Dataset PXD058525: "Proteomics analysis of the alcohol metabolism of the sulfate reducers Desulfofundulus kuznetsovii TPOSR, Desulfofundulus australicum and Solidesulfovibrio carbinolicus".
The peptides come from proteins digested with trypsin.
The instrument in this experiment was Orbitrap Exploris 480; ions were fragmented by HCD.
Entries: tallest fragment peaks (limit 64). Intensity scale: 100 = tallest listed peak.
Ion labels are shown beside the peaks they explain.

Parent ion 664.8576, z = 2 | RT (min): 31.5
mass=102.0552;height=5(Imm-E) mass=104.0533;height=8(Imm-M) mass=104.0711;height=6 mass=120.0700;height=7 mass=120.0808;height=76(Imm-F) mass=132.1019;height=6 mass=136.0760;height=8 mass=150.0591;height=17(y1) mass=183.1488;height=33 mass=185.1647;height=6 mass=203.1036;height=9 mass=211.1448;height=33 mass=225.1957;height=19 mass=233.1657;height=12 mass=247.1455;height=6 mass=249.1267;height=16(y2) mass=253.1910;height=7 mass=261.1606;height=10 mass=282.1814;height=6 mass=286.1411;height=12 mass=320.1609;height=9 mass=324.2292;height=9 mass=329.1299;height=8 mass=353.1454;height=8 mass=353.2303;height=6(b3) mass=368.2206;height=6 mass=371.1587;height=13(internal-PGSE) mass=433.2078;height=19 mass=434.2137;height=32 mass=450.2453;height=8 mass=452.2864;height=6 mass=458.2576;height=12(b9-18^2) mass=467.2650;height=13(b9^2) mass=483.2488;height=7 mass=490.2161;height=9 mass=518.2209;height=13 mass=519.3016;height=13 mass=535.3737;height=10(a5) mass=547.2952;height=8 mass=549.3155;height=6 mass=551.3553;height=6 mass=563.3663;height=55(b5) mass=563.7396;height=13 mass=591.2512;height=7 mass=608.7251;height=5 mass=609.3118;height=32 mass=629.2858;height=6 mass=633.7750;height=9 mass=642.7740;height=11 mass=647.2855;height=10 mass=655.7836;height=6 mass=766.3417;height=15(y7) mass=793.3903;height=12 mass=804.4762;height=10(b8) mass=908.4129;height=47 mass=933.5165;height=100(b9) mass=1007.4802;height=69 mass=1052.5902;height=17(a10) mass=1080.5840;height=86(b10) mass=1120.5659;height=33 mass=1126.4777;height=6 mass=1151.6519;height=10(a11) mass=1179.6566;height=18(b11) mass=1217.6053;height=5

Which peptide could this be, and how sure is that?
#1 RPVPIPGSEFVM: firm